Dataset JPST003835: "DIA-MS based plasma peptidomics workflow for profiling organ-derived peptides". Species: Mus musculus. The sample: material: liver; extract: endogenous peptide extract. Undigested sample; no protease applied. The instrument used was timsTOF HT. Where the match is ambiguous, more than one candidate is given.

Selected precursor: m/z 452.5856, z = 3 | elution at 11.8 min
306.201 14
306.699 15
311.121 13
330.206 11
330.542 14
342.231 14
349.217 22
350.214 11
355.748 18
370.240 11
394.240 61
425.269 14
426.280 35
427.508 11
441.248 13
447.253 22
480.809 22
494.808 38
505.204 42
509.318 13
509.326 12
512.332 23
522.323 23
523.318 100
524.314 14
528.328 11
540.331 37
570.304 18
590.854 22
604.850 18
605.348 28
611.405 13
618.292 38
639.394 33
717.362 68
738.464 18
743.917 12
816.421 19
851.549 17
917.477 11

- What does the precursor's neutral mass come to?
  Subtract 1.00728 from the m/z and multiply the result by 3: 1354.735 Da.

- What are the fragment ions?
  * 311.121 = y2 +YE
* 505.204 = y4 +HG
* 618.292 = y5 +L
* 717.362 = y6 +V
* 816.421 = y7 +V
* 917.477 = y8 +T
* 342.231 = b3 +GRK
* 540.331 = b5 +PT
* 639.394 = b6 +V
* 738.464 = b7 +V
* 851.549 = b8 +L
* 426.280 = b8(2+)
* 494.808 = b9(2+) +H
* 523.318 = b10(2+) +G
* 604.850 = b11(2+) +Y
* 522.323 = b5-H2O
* 512.332 = a5
* 611.405 = a6

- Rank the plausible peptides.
  GRKPTVVLHGYE (high)

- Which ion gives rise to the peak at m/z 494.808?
  Ion b9(2+) is the peak at m/z 494.808: the first 9 residues (GRKPTVVLH), charge 2+.

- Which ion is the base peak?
  Assignment for m/z 523.318: b10(2+), i.e. the first 10 residues (GRKPTVVLHG), charge 2+.

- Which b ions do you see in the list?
  b3, b5, b6, b7, b8, b9, b10 and b11.